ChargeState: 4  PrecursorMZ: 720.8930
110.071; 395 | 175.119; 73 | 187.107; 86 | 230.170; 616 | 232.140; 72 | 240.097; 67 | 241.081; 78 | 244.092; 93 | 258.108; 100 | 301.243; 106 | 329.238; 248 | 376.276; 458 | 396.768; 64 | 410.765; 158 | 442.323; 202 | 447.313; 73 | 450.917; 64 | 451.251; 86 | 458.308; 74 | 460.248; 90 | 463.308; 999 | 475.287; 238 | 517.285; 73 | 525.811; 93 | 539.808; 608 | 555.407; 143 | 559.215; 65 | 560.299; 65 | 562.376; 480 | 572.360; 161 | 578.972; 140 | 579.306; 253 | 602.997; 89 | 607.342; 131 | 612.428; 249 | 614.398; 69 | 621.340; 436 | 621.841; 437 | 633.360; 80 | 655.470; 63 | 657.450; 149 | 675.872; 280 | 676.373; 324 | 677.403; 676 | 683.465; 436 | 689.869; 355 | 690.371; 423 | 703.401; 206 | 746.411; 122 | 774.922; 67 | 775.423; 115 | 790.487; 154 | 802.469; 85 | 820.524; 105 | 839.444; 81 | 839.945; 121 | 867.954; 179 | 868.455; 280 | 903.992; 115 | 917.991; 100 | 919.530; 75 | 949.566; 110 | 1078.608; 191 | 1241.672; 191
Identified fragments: [(376.276, "y1 +K[+229.1629]"), (463.308, "y2 +S"), (562.376, "y3 +V"), (677.403, "y4 +D"), (790.487, "y5 +I"), (919.530, "y6 +E"), (329.238, "b1 +[+229.1629]-V"), (442.323, "b2 +I"), (555.407, "b3 +L"), (612.428, "b4 +G"), (683.465, "b5 +A"), (820.524, "b6 +H"), (410.765, "b6++"), (949.566, "b7 +E"), (475.287, "b7++"), (1078.608, "b8 +E"), (539.808, "b8++"), (1241.672, "b9 +Y"), (621.340, "b9++"), (689.869, "b10++ +H"), (460.248, "b10+++"), (746.411, "b11++ +L"), (774.922, "b12++ +G"), (839.444, "b13++ +E"), (867.954, "b14++ +G"), (578.972, "b14+++"), (301.243, "a1"), (655.470, "a5"), (187.107, "int. VS"), (240.097, "int. QE-H2O"), (244.092, "int. GEG"), (258.108, "int. QE"), (559.215, "int. HEEY"), (110.071, "imm H"), (230.170, "tag ion"), (579.306, "b14+++ 13C"), (621.841, "b9++ 13C"), (690.371, "b10++ 13C"), (775.423, "b12++ 13C"), (839.945, "b13++ 13C"), (868.455, "b14++ 13C")]
Candidate: [+229.1629]-VILGAHEEYHLGEGVQEIDVSK[+229.1629]
Certainty: 0.99
Modifications: a TMT 6/10/11-plex tag on the N-terminus and a TMT 6/10/11-plex tag on K22
Molecular formula: C123[13C]8H208N30[15N]2O40
Monoisotopic mass: 2879.5435 Da
Mass error: -0.2 ppm
Cleavages seen: 20 of 21
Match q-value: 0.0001
Precursor neutral mass: 2879.543 Da
Residues whose order the peaks leave open: V15-Q16

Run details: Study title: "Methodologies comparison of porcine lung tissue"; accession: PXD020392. Biological source: Sus scrofa domesticus. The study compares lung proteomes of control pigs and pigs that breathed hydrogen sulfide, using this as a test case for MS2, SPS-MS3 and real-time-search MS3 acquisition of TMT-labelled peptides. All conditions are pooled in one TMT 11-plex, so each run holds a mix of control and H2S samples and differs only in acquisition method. Conditions of this sample: material: lung tissue; tmt mix: control and hydrogen sulfide inhalation lung samples; fraction: fraction 4. Enzymatic digestion was performed using trypsin. Spectra were acquired by HCD fragmentation; the instrument was Orbitrap Fusion Lumos.